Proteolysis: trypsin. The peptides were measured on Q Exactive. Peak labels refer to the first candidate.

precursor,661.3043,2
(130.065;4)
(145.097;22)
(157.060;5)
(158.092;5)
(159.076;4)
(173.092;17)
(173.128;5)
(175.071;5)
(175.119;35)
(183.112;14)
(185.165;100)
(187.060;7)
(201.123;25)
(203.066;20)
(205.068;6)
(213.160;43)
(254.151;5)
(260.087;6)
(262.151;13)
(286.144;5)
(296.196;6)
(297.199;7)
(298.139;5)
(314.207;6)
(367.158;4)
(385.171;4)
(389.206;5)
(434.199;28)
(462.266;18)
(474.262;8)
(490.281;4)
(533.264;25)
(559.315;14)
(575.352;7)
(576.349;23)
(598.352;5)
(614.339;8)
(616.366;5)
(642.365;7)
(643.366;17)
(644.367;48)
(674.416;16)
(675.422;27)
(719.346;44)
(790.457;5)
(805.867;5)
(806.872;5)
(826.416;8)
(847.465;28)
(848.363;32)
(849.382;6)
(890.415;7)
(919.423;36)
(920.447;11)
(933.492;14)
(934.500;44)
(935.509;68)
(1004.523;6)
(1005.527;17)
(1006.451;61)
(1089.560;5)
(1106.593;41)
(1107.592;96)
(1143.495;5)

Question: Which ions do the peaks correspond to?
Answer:
y1 +R: 175.119
y4 +SGD: 434.199
y5 +V: 533.264
y6 +W: 719.346
y8 +AE: 919.423
y9 +S: 1006.451
b2 +SD: 203.066
y1-NH3: 158.092
b3-H2O: 298.139
b4-H2O: 385.171
a2: 175.071
int SGD: 260.087

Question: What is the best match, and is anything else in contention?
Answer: SDISAEWVSGDR - secure

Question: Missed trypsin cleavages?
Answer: There are none.

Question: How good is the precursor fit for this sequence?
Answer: The calculated m/z is 661.3046, so the error is -0.4 ppm.

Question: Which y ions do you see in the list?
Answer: y1, y4, y5, y6, y8 and y9.

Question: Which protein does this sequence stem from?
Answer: Glutaminase GtaA (AFUA_3G07030, Q4WWT9, Aspergillus fumigatus), residues 158 to 169.